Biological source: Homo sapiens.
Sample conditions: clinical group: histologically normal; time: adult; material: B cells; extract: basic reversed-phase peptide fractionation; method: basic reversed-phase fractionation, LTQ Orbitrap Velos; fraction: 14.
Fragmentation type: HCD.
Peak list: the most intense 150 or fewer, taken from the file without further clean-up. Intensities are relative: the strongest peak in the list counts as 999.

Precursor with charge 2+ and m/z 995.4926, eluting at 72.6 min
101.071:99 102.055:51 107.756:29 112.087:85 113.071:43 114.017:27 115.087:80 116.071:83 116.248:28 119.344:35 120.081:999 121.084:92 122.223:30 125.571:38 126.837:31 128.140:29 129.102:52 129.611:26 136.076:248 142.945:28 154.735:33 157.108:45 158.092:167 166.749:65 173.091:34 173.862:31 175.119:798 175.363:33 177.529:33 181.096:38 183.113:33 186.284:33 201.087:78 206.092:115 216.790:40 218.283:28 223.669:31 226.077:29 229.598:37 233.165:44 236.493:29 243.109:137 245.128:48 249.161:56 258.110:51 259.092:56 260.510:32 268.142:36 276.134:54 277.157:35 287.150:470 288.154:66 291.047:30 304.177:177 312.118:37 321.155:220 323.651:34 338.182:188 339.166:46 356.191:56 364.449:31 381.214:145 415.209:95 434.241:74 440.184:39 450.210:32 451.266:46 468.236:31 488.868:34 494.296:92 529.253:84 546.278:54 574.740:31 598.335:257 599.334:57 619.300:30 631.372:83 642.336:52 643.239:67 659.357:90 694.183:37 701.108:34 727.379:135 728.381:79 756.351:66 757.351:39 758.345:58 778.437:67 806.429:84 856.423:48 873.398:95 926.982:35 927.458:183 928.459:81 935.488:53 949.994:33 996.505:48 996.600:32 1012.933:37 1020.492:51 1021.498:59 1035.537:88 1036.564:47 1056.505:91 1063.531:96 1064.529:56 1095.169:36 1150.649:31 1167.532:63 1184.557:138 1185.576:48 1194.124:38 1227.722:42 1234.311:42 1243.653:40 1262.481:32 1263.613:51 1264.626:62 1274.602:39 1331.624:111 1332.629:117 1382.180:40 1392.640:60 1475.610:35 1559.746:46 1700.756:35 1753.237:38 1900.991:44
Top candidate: FRQNLFQEAEEFLYR (near certain)
Calculated monoisotopic mass: 1988.9745 Da; Precursor error: -1.9 ppm; Bond coverage: 12 of 14; Species: Homo sapiens; Measured neutral mass: 1988.971 Da
Annotation: y(1)+ +R = 175.119, y(2)+ +Y = 338.182, y(3)+ +L = 451.266, y(4)+ +F = 598.335, y(5)+ +E = 727.379, y(6)+ +E = 856.423, y(7)+ +A = 927.458, y(8)+ +E = 1056.505, y(9)+ +Q = 1184.557, y(10)+ +F = 1331.624, b(2)+ +FR = 304.177, b(4)+ +QN = 546.278, b(5)+ +L = 659.357, b(6)+ +F = 806.429, b(8)+ +QE = 1063.531, b(10)+ +AE = 1263.613, y(1)-H2O+ = 157.108, y(1)-NH3+ = 158.092, y(2)-NH3+ = 321.155, y(3)-NH3+ = 434.241, y(9)-NH3+ = 1167.532, b(2)-NH3+ = 287.150, b(3)-NH3+ = 415.209, b(4)-NH3+ = 529.253, b(5)-NH3+ = 642.336, a(6)+ = 778.437, a(8)+ = 1035.537, int. EA-CO = 173.091, int. EA = 201.087, int. QN = 243.109, int. QE = 258.110, int. EE = 259.092, int. FQ = 276.134, int. QNL = 356.191, Imm-Q = 101.071, Imm-E = 102.055, Imm-R-NH3 = 112.087, Imm-F = 120.081, Imm-Y = 136.076, Imm-F isotope = 121.084, b(2)-NH3+ isotope = 288.154, y(4)+ isotope = 599.334, y(5)+ isotope = 728.381, y(7)+ isotope = 928.459, b(8)+ isotope = 1064.529, b(10)+ isotope = 1264.626, y(10)+ isotope = 1332.629